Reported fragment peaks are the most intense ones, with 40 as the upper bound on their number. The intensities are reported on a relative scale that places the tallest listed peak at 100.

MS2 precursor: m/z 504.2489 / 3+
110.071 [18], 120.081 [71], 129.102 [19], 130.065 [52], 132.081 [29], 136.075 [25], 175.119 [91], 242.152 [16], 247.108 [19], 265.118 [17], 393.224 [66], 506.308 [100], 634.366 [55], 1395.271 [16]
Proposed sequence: EYAGNGGDLQLAFR
Match probability: 0.90
PTMs: none; Precursor error: +2.4 ppm; Explained intensity: 74%; Backbone bonds with an ion: 4 of 13; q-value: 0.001; Protein match: Glutamine--fructose-6-phosphate transaminase (Isomerizing) (glmS, A0ACD4B807); Protein positions: 138-151; Order taken from the database: E1-L9, A12-F13
Identified fragments: immonium F 120.08 | immonium Y 136.08 | y(1) 175.12 | internal-LQ 242.15 | a(2) 265.12 | y(3) 393.22 | y(4) 506.31 | y(5) 634.37

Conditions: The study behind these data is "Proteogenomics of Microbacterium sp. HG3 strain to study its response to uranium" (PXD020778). This one is from Microbacterium sp. Digest: trypsin. MS used: Q Exactive HF.